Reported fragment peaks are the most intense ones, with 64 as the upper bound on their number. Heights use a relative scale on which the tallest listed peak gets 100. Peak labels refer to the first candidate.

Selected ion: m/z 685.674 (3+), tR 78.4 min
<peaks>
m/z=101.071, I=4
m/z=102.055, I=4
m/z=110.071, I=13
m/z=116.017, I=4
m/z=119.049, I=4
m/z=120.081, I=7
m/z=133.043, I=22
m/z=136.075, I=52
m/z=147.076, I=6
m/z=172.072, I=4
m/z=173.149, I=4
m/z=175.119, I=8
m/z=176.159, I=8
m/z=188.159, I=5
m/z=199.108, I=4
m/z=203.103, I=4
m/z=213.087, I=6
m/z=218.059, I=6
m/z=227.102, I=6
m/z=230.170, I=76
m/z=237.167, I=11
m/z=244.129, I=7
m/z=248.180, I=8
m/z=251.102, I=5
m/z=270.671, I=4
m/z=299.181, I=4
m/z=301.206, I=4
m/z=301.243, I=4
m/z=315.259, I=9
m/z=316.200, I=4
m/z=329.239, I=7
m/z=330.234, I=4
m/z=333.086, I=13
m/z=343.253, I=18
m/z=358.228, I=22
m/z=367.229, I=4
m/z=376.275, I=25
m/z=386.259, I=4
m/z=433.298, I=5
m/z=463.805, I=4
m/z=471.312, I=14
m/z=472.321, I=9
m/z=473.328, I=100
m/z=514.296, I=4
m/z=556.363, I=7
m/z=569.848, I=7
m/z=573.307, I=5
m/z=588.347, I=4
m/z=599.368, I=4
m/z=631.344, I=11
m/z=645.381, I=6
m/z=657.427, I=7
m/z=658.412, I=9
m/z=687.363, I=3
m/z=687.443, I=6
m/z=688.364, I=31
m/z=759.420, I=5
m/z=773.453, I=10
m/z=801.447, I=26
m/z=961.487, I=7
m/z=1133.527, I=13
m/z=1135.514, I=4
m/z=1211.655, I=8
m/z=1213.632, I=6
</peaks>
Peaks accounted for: 101.07: imm. Q, 133.04: imm. C(cam), 136.08: imm. Y, 172.07: internal NG, 213.09: internal DP, 218.06: internal C[Carbamidomethyl]G, 230.17: cleaved tag, 237.17: y2^2+, 330.23: a1, 333.09: internal C[Carbamidomethyl]GD, 358.23: b1, 376.28: y1, 471.31: b2, 473.33: y2, 631.34: b3, 645.38: y4, 688.36: b4, 759.42: y5, 773.45: a5, 801.45: b5, 961.49: b6, 1133.53: b8
Best hit: [TMT6plex]-QLC[Carbamidomethyl]GLC[Carbamidomethyl]GDYNGDPK[TMT6plex] [very strong]
PTMs: a TMT 6/10/11-plex tag on the N-terminus, carbamidomethylation on C3, carbamidomethylation on C6 and a TMT 6/10/11-plex tag on K14
Bonds covered: 11 of 13
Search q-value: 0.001
Protein: Fc gamma binding protein (FCGBP, A0A3Q2I7S8)
Position in protein: 1088-1101
Organism: Equus caballus
Stretches of unproven order: G7-D8, G11-D12

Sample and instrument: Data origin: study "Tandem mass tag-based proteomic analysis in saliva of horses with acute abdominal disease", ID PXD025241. This one is from Equus caballus. Sample details: material: saliva; mixed conditions: acute abdominal disease and healthy horses with pooled internal standard. Proteolytic enzyme: trypsin. What were the spectra measured on? Q Exactive Plus.